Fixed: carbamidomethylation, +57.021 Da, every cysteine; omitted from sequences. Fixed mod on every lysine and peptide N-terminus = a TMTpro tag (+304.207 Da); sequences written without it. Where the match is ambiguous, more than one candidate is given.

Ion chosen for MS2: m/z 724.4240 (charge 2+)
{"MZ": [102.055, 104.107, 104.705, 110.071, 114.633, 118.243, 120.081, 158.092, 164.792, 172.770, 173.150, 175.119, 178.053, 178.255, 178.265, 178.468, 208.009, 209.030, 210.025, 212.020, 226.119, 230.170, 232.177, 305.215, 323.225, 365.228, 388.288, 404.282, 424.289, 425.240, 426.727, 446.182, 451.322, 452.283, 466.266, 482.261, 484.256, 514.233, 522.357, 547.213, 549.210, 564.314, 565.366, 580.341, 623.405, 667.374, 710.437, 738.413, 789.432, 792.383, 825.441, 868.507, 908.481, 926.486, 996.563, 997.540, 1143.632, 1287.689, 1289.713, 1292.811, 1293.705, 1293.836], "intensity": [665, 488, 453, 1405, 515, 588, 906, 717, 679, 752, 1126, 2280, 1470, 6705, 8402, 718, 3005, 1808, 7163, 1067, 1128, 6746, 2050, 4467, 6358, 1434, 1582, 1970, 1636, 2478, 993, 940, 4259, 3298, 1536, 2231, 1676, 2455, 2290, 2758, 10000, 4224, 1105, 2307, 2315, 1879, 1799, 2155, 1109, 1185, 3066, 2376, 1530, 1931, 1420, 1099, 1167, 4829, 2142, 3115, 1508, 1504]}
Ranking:
* FQSASTAK: near certain, 99%
Precursor mass error: +0.5 ppm
Explained intensity: 26%
Backbone bonds with an ion: 7 of 7
Protein match: Splicing regulator ARVCF (Arvcf, P98203)
Position in protein: 850-857
Measured neutral mass: 1446.833 Da
Marked peaks: imm(F) 120.081; tag ion 305.215; a1 424.289; y1 451.322; b1 452.283; y2 522.357; b2 580.341; y3 623.405; b3 667.374; y4 710.437; b4 738.413; b5 825.441; y6 868.507; b6-H2O 908.481; b6 926.486; y7 996.563; b7 997.540

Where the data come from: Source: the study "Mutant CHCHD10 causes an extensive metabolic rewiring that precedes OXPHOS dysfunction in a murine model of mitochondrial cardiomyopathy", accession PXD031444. Sample from Mus musculus. The sample: material: heart. Protease for the digest: trypsin. The measurements used Orbitrap Fusion Lumos as the mass spectrometer and HCD for fragmentation.